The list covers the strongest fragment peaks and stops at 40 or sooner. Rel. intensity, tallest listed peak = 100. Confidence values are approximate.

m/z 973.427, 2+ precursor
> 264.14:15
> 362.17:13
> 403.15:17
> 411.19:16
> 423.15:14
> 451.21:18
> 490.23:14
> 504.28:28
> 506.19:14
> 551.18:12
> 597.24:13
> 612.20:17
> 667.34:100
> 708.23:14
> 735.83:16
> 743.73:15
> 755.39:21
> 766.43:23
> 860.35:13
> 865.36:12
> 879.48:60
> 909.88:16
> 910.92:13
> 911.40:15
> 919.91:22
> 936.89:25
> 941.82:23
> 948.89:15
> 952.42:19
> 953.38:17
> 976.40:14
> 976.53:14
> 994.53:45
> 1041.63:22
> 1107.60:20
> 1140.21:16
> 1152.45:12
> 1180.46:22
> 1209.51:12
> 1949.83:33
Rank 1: AM[+15.9949]EDSC[+57.0215]ELDLVYVTER, probability 90%
Modifications: oxidation on M2 and carbamidomethylation on C6 | Chemical formula: C80H128N20O32S2 | Theoretical neutral mass: 1944.8445 Da | Intensity explained: 34% | Protein match: Tensin-1 (Tns1, E9Q0S6) | Protein positions: 177-192 | Stretches of unproven order: A1-E7, V13-R16
Assignments:
mz,ion
504.28,y4
667.34,y5
879.48,y7
994.53,y8
1107.60,y9
1152.45,a10
1180.46,b10

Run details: Taxon: Mus musculus. Experimental condition: material: sperm from caudal epididymis; time: 8 weeks old; multiplexed genotypes: Tmem232 knockout and wild type. Proteins were cut into peptides with trypsin. The data come from timsTOF Pro. Peaks come from MaxQuant's processed lists, in which most multiply charged fragments are given as 1+.